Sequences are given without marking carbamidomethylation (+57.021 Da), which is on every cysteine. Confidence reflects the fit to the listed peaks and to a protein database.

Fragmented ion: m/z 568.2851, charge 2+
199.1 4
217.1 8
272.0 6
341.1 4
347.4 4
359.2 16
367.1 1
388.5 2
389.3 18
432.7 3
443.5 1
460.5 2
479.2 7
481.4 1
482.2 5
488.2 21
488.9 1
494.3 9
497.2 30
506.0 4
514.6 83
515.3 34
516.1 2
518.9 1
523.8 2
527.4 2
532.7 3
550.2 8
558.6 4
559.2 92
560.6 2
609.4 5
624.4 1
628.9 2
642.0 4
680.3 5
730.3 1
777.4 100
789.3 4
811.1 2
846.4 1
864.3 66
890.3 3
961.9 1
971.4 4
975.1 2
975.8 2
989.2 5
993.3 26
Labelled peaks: 777.4 is y7, 559.2 is prec-H2O^2, 864.3 is y8, 497.2 is y9^2, 993.3 is y9, 488.2 is y9-H2O^2, 389.3 is y7^2, 359.2 is b4, 494.3 is y4, 272.0 is b3, 680.3 is y6, 989.2 is b10, 609.4 is y5, 971.4 is b10-H2O, 347.4 is y3, 789.3 is b8, 341.1 is b4-H2O, 532.7 is y10^2, 432.7 is y8^2, 890.3 is b9, 527.4 is b6
Hits:
* AAESPADFTVK (confidence 99%)
Chemical formula: C50H78N12O18
Theoretical neutral mass: 1134.5557 Da
From protein: Os05g0100800 protein (Os05g0100800, Q9FW37)
Residues: 107-117
Residues whose order the peaks leave open: none

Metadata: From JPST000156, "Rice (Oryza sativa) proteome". Taxon: Oryza sativa. Sample details: material: undifferentiated cultured cells; extract: tryptic digest; fraction: SCX fraction 1. Protein cleavage by trypsin. Tandem mass spectra were obtained on LTQ Orbitrap. Low-resolution MS/MS; allow 0.5 m/z on fragment masses.